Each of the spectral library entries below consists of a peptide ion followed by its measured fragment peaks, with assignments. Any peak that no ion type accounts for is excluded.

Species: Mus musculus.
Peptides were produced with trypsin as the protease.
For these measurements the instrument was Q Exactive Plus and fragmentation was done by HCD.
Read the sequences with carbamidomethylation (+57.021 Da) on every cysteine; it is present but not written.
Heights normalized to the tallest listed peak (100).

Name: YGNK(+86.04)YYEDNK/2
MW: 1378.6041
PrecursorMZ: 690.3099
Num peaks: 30
129.103 30 y1-H2O
130.087 7 y1-NH3
136.076 100 imm(Y)
147.113 12 y1
193.098 8 a2
221.093 12 b2
243.144 3 y2-H2O
244.129 8 y2-NH3
261.156 33 y2
265.120 4 YE-CO internal
293.116 4 YE internal
299.139 8 YY-CO internal
327.137 4 YY internal
329.183 11 NK(+86.04) internal
335.137 10 b3
350.209 5 K(+86.04)Y-CO internal
359.160 4 y3-NH3
376.184 18 y3
378.204 3 K(+86.04)Y internal
386.205 11 GNK(+86.04) internal
408.142 3 YED internal
487.215 7 y4-H2O
505.227 16 y4
532.245 5 b4-NH3
549.269 8 b4
668.294 28 y5
831.354 27 y6
1045.484 6 y7
1159.533 3 y8
1216.560 9 y9
Match confidence: 90%

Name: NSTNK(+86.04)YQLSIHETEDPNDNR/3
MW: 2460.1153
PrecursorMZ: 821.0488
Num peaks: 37
110.072 13 imm(H)
136.075 5 imm(Y)
174.088 15 a2
175.119 4 y1
202.083 13 b2
267.109 8 HE internal
272.133 3 y2-NH3
285.120 5 b3-H2O
289.163 37 y2
292.131 11 YQ internal
329.184 11 NK(+86.04) internal
430.231 7 TNK(+86.04) internal
492.246 5 NK(+86.04)Y internal
506.264 4 K(+86.04)YQ internal
598.257 6 y5-NH3
613.755 22 y10++
614.267 10 b5-NH3
615.287 100 y5
631.311 5 b5
713.816 4 y12++
730.313 6 y6
761.355 3 y13-H2O++
770.357 8 y13++
825.387 4 y14-H2O++
825.877 12 y14-NH3++
834.380 4 y14++
859.348 3 y7
915.921 9 y15++
960.404 20 y8
1022.980 4 y16++
1071.476 6 y17-NH3++
1072.435 3 y9-NH3
1089.453 19 y9
1226.508 24 y10
1339.599 5 y11
1426.626 13 y12
1539.691 4 y13
Match confidence: 90%

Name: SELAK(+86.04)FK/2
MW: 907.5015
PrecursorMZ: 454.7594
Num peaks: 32
120.081 5 imm(F)
129.103 12 y1-H2O
130.087 5 y1-NH3
147.113 13 y1
157.134 4 LA-CO internal
185.129 3 LA internal
189.088 100 a2
199.072 2 b2-H2O
215.139 5 EL-CO internal
217.083 58 b2
225.125 1 EL-H2O internal
243.135 5 EL internal
258.183 3 AK(+86.04)-CO internal
276.171 6 y2-H2O
286.177 20 AK(+86.04) internal
294.182 47 y2
296.162 1 ELA-H2O internal
312.158 1 b3-H2O
314.171 2 ELA internal
330.167 3 b3
334.213 14 K(+86.04)F-CO internal
362.208 4 K(+86.04)F internal
399.261 37 LAK(+86.04) internal
433.247 5 AK(+86.04)F internal
490.302 3 y3-H2O
508.315 34 y3
546.332 2 LAK(+86.04)F internal
561.342 2 y4-H2O
579.352 46 y4
692.437 41 y5
803.469 3 y6-H2O
821.482 2 y6
Match confidence: 90%

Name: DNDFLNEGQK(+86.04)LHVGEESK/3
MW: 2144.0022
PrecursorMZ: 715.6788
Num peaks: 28
110.071 41 imm(H)
120.081 50 imm(F)
129.103 38 y1-H2O
130.086 20 y1-NH3
147.113 30 y1
202.082 14 a2
212.068 13 b2-H2O
213.050 15 b2-NH3
228.134 14 LN internal
230.078 60 b2
234.146 47 y2
235.108 30 DF-CO internal
244.094 14 NE internal
251.150 11 LH internal
263.104 16 DF internal
328.078 25 b3-NH3
345.105 100 b3
345.181 14 y3-H2O
549.248 53 y5
648.323 35 y6
767.381 13 y7-H2O
770.894 15 y13++
785.386 54 y7
818.906 11 y14-NH3++
827.428 13 y14++
898.468 37 y8
1112.594 19 y9
1297.684 12 y11
Match confidence: 90%